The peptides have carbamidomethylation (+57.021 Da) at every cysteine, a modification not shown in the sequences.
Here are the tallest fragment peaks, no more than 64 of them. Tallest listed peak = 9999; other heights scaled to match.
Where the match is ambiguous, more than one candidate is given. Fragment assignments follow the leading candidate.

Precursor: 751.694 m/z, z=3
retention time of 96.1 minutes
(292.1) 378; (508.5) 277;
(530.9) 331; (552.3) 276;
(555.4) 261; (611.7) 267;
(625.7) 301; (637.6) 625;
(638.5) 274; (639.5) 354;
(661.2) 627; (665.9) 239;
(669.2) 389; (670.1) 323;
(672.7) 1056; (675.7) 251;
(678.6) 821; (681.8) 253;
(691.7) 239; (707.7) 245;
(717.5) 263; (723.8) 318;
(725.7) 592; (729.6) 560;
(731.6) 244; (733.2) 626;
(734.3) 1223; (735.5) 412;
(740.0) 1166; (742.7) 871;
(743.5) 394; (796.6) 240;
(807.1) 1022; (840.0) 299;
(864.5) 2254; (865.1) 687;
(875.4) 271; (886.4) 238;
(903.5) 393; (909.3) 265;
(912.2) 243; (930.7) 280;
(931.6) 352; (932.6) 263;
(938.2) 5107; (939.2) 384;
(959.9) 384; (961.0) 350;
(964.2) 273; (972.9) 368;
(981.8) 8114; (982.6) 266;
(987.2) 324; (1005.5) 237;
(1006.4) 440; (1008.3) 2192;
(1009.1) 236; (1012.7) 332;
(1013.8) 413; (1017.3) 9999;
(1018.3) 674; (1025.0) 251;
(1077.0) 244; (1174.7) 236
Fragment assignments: 931.6 is y8, 530.9 is y9++ +E, 807.1 is y13++, 864.5 is y14++ +D, 938.2 is y15++ +F, 981.8 is y16++ +S, 1017.3 is y17++ +A, 678.6 is y17+++, 292.1 is b3 +GYA, 672.7 is y17-H2O+++ or y17-NH3+++, 1008.3 is y17-H2O++ or y17-NH3++, 932.6 is y8 iso1
Suggested sequence: GYASFDYEFIENKESNLVK (high)
PTMs: none
Monoisotopic mass: 2252.0637 Da
Intensity explained: 61%
Cleavages seen: 7 of 18
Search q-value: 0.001
Order not fixed by the main ion series: G1-Y2, Y7-I10, N12-K19

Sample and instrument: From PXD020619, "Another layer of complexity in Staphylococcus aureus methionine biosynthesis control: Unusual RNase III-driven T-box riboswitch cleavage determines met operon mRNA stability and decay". The sample comes from Staphylococcus aureus subsp. aureus str. Newman. Experimental condition: strain: Newman; material: cells; medium: chemically defined medium without methionine; treatment: methionine addition after methionine deprivation; dose: 10 mM methionine; time: 240 min after methionine addition; method: Orbitrap Elite, label-free. Digestion of the proteins employed trypsin. Ions fragmented via CID. Low-resolution MS/MS; allow 0.5 m/z on fragment masses.